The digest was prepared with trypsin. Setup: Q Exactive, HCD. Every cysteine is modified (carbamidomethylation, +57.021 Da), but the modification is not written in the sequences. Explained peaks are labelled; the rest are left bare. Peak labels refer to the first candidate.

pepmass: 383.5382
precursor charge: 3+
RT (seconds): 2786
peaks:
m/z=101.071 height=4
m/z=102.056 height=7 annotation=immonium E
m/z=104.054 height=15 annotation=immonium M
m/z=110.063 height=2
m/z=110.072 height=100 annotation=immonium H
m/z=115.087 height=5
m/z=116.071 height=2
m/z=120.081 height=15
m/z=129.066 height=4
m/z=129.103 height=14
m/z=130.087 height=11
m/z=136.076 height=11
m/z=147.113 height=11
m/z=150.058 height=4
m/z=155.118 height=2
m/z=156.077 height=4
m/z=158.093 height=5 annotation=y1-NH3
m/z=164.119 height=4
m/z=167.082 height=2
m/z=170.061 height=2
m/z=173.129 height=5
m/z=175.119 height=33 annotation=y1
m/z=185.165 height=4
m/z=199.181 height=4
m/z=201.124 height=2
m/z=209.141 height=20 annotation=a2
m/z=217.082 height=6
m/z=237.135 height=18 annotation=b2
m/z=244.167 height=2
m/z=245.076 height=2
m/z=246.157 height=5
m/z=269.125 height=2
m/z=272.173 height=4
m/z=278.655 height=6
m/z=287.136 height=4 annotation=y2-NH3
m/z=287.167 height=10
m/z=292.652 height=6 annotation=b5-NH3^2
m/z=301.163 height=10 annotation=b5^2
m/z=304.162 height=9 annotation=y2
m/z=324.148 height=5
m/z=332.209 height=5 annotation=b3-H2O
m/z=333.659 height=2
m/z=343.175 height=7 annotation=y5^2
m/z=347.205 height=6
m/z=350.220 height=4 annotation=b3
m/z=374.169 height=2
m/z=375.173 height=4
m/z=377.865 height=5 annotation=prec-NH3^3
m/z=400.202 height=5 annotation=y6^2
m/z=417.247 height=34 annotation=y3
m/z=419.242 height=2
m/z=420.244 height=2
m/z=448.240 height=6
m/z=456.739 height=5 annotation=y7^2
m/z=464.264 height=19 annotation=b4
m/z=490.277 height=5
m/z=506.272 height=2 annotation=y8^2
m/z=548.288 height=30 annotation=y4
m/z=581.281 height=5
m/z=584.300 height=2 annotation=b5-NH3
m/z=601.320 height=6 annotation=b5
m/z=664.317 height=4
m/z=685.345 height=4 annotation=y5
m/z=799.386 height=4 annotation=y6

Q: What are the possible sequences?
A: {"HVLNHMIER": "99%"}